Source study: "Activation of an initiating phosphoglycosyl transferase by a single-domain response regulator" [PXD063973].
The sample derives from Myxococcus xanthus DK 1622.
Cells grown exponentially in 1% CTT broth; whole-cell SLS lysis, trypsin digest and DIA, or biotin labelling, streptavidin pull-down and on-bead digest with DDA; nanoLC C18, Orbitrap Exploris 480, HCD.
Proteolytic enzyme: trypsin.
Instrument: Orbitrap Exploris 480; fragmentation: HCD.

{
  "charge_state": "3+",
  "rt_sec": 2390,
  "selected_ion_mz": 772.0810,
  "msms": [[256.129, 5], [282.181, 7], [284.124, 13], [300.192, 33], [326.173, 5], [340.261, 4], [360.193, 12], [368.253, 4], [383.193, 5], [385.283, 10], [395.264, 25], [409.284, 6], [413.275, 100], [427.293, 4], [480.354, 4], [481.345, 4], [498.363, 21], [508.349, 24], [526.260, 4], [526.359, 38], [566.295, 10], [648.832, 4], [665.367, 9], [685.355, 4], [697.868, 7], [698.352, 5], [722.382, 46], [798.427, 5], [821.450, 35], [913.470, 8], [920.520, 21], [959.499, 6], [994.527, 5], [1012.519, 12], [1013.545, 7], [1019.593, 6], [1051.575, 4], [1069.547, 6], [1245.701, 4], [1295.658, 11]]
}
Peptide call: VAASLQDLDVGPEVVVGVYLDR (99%)
Formula: C103H168N26O34
Mass error: -0.2 ppm
Intensity explained: 38%
Backbone bonds with an ion: 11 of 21
Protein match: Non-ribosomal peptide synthetase (MXAN_4296, Q1D4F2)
Species: Myxococcus xanthus
Fragment assignments: {"284.124": "int GPE", "326.173": "int PEV", "383.193": "int VGPE", "566.295": "y4+", "665.367": "y5+", "685.355": "b7+", "722.382": "y6+", "798.427": "b8+", "821.450": "y7+", "913.470": "b9+", "920.520": "y8+", "994.527": "b10-H2O+", "1012.519": "b10+", "1019.593": "y9+", "1069.547": "b11+", "1245.701": "y11+", "1295.658": "b13+"}